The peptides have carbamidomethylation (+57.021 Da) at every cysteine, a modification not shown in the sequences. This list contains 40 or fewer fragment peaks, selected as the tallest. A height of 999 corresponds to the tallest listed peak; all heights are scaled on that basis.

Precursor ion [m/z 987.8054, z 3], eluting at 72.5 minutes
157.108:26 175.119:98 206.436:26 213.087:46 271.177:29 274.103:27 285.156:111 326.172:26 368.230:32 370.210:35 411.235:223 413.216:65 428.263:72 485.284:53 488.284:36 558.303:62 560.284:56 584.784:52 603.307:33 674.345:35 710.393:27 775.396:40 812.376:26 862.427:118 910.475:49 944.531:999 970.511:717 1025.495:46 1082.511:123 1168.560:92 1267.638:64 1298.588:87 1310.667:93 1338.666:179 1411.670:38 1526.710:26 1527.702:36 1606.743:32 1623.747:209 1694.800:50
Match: SQRLPQEAEEVAPDLSEGYSTADELAR
Match probability: 0.99
Competing matches: nothing close
Elemental formula: C124H197N35O49
Theoretical neutral mass: 2960.3999 Da
Error: -1.9 ppm
Explained intensity: 40%
Backbone bonds with an ion: 17 of 26
Organism: Homo sapiens
Measured neutral mass: 2960.394 Da
Stretches of unproven order: S1-L4, P5-Q6, E7-A8, S16-E17, E24-A26
Interpreted peaks:
175.119  y1
488.284  y4
603.307  y5
674.345  y6
775.396  y7
862.427  y8
1025.495  y9
1082.511  y10
1298.588  y12
1411.670  y13
1526.710  y14
1623.747  y15
812.376  y15 2+
1694.800  y16
485.284  b4
710.393  b6
910.475  b8
1168.560  b10
584.784  b10 2+
1267.638  b11
1338.666  b12
157.108  y1-H2O
1310.667  a12
274.103  internal-SEG
326.172  internal-PDL
1527.702  y14 isotope

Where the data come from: Organism of origin: Homo sapiens. Recorded for this sample: clinical group: histologically normal; time: fetal; material: heart; extract: basic reversed-phase peptide fractionation; method: basic reversed-phase fractionation, LTQ Orbitrap Elite; fraction: 08. Protein digestion was performed with trypsin. Precursor fragmentation: HCD.